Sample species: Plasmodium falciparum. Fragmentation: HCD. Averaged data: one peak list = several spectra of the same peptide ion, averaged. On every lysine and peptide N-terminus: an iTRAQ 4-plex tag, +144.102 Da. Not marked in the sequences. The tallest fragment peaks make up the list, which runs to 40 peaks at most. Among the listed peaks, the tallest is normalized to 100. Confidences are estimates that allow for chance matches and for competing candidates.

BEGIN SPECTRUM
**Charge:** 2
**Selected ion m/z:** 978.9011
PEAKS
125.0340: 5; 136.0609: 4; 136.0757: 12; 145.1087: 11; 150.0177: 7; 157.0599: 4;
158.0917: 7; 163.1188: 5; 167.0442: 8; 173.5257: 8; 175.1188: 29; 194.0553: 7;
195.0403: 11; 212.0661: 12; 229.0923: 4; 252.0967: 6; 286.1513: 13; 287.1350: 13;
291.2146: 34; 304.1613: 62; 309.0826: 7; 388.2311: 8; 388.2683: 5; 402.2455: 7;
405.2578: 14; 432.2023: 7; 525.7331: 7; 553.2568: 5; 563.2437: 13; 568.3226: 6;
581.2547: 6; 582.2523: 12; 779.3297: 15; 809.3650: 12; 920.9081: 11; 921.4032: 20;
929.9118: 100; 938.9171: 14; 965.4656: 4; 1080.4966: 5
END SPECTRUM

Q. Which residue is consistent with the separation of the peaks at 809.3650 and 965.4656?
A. The gap is 156.1006, which matches arginine (R), residue mass 156.1011.

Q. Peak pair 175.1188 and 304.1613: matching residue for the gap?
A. The gap is 129.0425, which matches glutamate (E), residue mass 129.0426.

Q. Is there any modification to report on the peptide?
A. Yes, report phosphorylation on T10.

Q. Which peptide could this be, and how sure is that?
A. SMSMIDRDNT[+79.9663]YDER
How sure: 99%

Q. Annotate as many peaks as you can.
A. 136.0757 -> immonium Y, 145.1087 -> cleaved tag, 158.0917 -> y1-NH3, 175.1188 -> y1, 286.1513 -> y2-H2O, 287.1350 -> y2-NH3, 304.1613 -> y2, 432.2023 -> b3-H2O, 525.7331 -> y8-H3PO4++, 553.2568 -> a4, 563.2437 -> b4-H2O, 581.2547 -> b4, 582.2523 -> y4, 779.3297 -> y6-H3PO4, 809.3650 -> b6, 929.9118 -> parent-H3PO4++, 965.4656 -> b7, 1080.4966 -> b8

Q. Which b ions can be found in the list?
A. b4, b6, b7 and b8.

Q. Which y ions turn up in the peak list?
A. y1, y2 and y4.

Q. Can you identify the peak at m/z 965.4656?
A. That's b7 at m/z 965.4656, in other words the first 7 residues (SMSMIDR), charge 1+.